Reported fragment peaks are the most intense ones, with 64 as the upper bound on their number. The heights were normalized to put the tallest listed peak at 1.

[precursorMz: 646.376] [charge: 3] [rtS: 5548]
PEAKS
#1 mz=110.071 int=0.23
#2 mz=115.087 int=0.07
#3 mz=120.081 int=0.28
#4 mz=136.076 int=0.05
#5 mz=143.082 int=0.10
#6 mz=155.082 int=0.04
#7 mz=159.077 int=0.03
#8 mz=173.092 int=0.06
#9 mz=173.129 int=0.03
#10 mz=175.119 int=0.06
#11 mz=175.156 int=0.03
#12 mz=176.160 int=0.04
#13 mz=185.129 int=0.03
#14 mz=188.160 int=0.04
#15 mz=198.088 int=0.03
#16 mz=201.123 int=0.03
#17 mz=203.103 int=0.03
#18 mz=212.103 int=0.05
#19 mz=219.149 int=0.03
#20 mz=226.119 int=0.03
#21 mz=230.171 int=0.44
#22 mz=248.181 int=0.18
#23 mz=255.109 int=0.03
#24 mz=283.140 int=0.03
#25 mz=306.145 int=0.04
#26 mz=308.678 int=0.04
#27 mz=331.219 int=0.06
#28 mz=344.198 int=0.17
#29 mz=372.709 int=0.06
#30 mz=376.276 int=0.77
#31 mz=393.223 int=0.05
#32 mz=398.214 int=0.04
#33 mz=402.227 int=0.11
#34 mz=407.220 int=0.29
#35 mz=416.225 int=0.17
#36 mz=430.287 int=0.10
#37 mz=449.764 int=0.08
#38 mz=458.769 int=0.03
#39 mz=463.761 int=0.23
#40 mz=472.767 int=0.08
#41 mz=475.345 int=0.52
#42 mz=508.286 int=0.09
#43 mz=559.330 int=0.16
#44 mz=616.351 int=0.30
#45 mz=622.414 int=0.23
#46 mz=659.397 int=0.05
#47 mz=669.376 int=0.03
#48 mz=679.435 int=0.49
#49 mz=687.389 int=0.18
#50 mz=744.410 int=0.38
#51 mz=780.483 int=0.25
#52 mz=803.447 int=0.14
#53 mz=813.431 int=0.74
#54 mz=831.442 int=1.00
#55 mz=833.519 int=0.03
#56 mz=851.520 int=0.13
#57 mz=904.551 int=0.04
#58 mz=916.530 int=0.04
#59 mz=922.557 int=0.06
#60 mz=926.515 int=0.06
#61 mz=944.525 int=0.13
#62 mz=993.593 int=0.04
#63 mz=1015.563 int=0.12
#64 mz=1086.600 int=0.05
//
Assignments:
376.276,y1
475.345,y2
622.414,y3
679.435,y4
780.483,y5
851.520,y6
922.557,y7
993.593,y8
331.219,b1
430.287,b2
559.330,b3
616.351,b4
687.389,b5
744.410,b6
831.442,b7
944.525,b8
1015.563,b9
1086.600,b10
904.551,y7-H2O
669.376,b5-H2O
813.431,b7-H2O
926.515,b8-H2O
659.397,a5
803.447,a7
916.530,a8
115.087,int(AA-CO)
143.082,int(AA)
155.082,int(AT-H2O)
159.077,int(TG)
173.092,int(AT)
173.129,int(SI-CO)
185.129,int(IA)
201.123,int(SI)
306.145,int(TGF)
120.081,Imm-F
230.171,intact tag
Candidate: (+229.16)-TVEGAGSIAAATGFVK(+229.16)
Conf.: very strong
Modified residues: a TMT 6/10/11-plex tag on the N-terminus and a TMT 6/10/11-plex tag on K16 | Formula: C81[13C]8H147N19[15N]2O26 | Calculated mass: 1936.1035 Da | Bonds covered: 15 of 15 | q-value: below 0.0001 | Source protein: Alpha-synuclein (SNCA, P37840) | Location: 81-96 | Species: Homo sapiens | Precursor neutral mass: 1936.106 Da | Residues the ladder does not order: none

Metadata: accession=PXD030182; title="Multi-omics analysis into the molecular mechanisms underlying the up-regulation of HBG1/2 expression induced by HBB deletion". Sample source (organism): Homo sapiens. Recorded for this sample: strain: HUDEP2; material: cells; mixed conditions: wild type and HBB knockout. The digest was prepared with trypsin. Acquired on LTQ Orbitrap with HCD.